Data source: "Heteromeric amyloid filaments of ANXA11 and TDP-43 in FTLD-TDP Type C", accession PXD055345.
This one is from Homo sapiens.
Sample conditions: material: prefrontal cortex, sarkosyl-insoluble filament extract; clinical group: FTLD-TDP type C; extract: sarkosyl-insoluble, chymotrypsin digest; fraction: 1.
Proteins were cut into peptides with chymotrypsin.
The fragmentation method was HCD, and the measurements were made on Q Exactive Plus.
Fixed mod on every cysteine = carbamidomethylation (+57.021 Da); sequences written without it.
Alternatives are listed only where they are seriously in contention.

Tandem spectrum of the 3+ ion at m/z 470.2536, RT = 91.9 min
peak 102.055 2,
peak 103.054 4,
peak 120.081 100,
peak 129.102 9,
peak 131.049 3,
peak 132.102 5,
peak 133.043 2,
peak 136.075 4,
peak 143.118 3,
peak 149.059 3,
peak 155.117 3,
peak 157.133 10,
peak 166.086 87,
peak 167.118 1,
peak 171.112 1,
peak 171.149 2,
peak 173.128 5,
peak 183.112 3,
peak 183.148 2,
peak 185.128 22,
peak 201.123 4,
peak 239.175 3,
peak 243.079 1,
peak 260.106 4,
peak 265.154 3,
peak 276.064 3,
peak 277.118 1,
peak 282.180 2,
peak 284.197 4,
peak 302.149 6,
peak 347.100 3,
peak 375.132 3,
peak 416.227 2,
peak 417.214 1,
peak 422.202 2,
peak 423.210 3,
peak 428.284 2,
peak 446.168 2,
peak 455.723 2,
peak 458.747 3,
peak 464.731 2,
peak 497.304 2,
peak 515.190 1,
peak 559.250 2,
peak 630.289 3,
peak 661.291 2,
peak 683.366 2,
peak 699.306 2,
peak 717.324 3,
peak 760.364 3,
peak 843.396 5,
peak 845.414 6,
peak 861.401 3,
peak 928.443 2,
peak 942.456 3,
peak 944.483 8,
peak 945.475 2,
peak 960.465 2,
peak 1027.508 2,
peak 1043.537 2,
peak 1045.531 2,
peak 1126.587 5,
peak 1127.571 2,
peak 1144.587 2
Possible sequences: {"LAVCDASKVVTVF": "99%"}
Mods: only the fixed ones | Molecular formula: C63H105N15O19S | Monoisotopic mass: 1407.7432 Da | Error: -3.0 ppm | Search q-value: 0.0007 | Protein: WD repeat-containing protein 1 (WDR1, O75083) | Residues: 504-516 | Organism: Homo sapiens | Precursor neutral mass: 1407.739 Da
Marked peaks:
y1	166.086
y2	265.154
b2	185.128
b3	284.197
b5	559.250
b6	630.289
b7	717.324
b8	845.414
b8^2	423.210
b9	944.483
b10	1043.537
b11	1144.587
b2-H2O	167.118
b7-H2O	699.306
b11-H2O	1126.587
b11-NH3	1127.571
a2	157.133
internal-AV-CO	143.118
internal-AV	171.112
internal-VT-CO	173.128
internal-VT-H2O	183.112
internal-VT	201.123
internal-VC	260.106
internal-CD	276.064
internal-CDA	347.100
internal-VCD	375.132
internal-KVVT	428.284
internal-AVCD	446.168
F immonium	120.081
C(cam) immonium	133.043